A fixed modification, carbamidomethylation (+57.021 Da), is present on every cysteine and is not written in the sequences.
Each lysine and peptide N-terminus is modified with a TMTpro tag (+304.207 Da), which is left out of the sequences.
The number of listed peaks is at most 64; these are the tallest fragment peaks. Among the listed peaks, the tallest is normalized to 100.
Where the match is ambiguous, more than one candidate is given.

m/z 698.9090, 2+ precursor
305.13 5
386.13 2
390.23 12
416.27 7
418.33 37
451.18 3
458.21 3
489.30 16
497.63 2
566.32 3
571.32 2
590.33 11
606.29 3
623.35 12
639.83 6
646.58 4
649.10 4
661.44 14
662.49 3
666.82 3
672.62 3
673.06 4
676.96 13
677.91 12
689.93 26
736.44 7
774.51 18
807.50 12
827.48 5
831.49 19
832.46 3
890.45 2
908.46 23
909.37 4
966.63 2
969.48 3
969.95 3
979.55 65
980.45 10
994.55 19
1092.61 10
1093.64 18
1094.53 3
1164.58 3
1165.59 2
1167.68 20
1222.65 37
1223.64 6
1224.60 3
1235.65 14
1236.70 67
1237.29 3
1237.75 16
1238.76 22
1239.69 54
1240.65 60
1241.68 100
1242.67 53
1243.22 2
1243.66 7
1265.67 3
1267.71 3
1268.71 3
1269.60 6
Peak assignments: 566.32 [y4], 623.35 [y5], 736.44 [y6], 807.50 [y7], 908.46 [y8], 979.55 [y9], 418.33 [b1], 489.30 [b2], 590.33 [b3], 661.44 [b4], 774.51 [b5], 831.49 [b6], 994.55 [b7], 1093.64 [b8], 1222.65 [b9], 386.13 [y3-NH3], 606.29 [y5-NH3], 890.45 [y8-H2O], 390.23 [a1], 966.63 [a7], 689.93 [parent-H2O++], 662.49 [b4 M+1], 832.46 [b6 M+1], 909.37 [y8 M+1], 980.45 [y9 M+1], 1094.53 [b8 M+1], 1223.64 [b9 M+1]
Matches: {"LATALGYVER": "99%"}
PTMs: only the fixed ones
Theoretical neutral mass: 1395.8047 Da
Bonds covered: 9 of 9
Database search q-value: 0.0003
Protein match: N-acetyltransferase domain-containing protein (KY5_1330c, A0A291Q4B3)
Precursor neutral mass: 1395.803 Da

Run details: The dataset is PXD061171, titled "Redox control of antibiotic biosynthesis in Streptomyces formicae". The sample originates from Streptomyces formicae. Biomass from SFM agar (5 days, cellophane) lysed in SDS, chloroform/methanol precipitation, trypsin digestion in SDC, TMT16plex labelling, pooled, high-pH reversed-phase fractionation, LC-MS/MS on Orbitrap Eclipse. Conditions of this sample: material: whole-cell biomass; medium: SFM agar; time: 5 days growth. Digestion of the proteins employed trypsin. Run on Orbitrap Eclipse, fragmented with CID. Fragments were measured at unit resolution, so match them within 0.5 m/z.